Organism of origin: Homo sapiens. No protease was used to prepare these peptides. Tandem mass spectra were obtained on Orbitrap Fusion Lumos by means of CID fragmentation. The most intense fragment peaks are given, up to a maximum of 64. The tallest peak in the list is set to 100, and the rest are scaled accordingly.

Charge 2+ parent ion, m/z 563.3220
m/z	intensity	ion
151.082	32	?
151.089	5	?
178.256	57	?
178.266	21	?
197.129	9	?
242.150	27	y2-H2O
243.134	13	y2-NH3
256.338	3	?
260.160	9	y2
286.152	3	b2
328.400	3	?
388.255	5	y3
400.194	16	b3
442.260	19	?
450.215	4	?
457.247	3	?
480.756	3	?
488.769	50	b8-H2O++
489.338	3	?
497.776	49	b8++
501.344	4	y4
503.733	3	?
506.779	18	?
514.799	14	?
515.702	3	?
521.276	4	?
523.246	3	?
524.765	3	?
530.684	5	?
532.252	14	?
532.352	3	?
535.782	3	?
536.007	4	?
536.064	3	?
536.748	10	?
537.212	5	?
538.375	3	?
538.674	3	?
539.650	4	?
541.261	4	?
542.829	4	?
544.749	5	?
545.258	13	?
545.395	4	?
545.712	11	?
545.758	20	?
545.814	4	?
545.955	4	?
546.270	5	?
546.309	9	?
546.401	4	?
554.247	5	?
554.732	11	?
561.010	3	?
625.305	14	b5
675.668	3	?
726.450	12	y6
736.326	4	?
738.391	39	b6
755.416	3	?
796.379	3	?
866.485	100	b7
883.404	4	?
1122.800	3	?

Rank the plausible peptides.
RENPQLKQI (confidence 0.99)